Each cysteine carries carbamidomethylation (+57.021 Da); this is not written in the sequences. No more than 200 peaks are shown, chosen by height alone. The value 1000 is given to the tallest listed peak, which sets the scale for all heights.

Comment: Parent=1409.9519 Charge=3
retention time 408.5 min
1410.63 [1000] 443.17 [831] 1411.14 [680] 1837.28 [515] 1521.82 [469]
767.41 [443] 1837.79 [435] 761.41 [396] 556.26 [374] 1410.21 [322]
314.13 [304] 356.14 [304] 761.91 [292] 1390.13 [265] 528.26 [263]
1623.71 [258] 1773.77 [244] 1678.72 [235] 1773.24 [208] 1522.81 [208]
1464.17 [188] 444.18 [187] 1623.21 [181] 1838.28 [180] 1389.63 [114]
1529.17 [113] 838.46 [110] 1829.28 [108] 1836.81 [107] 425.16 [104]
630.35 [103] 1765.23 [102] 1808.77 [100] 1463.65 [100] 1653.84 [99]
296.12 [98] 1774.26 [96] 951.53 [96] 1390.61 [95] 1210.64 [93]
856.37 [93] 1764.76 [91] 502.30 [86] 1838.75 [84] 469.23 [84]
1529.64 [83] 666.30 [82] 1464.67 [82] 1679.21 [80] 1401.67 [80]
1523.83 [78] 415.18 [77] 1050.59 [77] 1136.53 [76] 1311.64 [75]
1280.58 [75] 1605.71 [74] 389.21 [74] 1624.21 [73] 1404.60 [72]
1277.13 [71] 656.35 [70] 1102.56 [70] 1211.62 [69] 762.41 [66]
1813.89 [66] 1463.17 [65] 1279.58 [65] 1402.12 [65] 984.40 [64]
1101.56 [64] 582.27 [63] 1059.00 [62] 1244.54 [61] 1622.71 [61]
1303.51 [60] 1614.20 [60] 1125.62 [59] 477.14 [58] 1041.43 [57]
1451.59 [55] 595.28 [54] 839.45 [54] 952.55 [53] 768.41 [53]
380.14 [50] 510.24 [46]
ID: SPEEIGAGDQGMMFGYATDEAEECMPLTCVLAHQLNQK (confidence 90%)
PTMs: only the fixed ones; Elemental formula: C177H275N47O63S5; Precursor mass error: -0.6 ppm; Share of listed intensity explained: 46%; Measured neutral mass: 4226.834 Da; Residues whose order the peaks leave open: S1-E3, G6-D9, G11-M13, G15-Y16, A17-M25, P26-L27, N36-K38
Interpreted peaks: 296.12 is b3-H2O, 314.13 is b3, 356.14 is PEE internal, 389.21 is y3, 415.18 is a4, 425.16 is b4-H2O, 443.17 is b4, 444.18 is b4 iso1, 469.23 is PEEI internal, 502.30 is y4, 556.26 is b5, 595.28 is b6-H2O, 630.35 is y5, 656.35 is y11++, 666.30 is b7-H2O, 761.41 is y13++, 761.91 is y13++ iso1, 762.41 is y13++ iso2, 767.41 is y6, 768.41 is y6 iso1, 838.46 is y7, 856.37 is b9, 951.53 is y8, 1050.59 is y9, 1210.64 is y10, 1279.58 is y22++, 1303.51 is b13, 1389.63 is y24++, 1390.13 is y24++ iso1, 1463.17 is y25++, 1521.82 is y13, 1614.20 is y28-NH3++, 1622.71 is y28++, 1623.21 is y28++ iso1, 1623.71 is y28++ iso2, 1624.21 is y28++ iso3, 1836.81 is y33++

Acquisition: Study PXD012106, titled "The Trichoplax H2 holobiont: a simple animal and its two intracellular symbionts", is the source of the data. The sample comes from Trichoplax sp. H2. Recorded for this sample: material: whole animals. Digest: trypsin. Fragmentation was carried out by HCD, with Q Exactive as the instrument.